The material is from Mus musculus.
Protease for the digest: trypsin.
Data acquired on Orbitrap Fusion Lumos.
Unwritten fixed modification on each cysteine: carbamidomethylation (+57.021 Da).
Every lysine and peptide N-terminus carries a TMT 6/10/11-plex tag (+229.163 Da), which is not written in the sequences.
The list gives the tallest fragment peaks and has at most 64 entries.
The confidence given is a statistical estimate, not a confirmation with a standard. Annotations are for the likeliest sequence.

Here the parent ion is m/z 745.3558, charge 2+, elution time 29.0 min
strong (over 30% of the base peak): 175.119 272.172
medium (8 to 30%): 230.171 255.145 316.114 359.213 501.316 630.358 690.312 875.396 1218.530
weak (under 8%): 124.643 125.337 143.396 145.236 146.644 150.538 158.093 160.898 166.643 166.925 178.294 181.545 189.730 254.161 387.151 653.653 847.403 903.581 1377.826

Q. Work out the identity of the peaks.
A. 175.119 [y1 +R], 272.172 [y2 +P], 359.213 [b1 +E], 690.312 [b4 +SED], 875.396 [b6 +GQ], 1218.530 [b9 +IDD], 158.093 [y1-NH3], 254.161 [y2-H2O], 255.145 [y2-NH3], 847.403 [a6], 230.171 [intact tag]

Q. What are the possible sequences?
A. ESEDGQIDDPR
Conf.: confident

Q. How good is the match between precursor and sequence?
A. The m/z should be 745.3520 in theory, so the error is +5.0 ppm.

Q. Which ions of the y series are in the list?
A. y1 and y2.

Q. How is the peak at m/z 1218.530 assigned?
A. m/z 1218.530 is assigned as b9, that is, the first 9 residues (ESEDGQIDD), charge 1+.

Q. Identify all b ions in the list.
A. b1, b4, b6 and b9.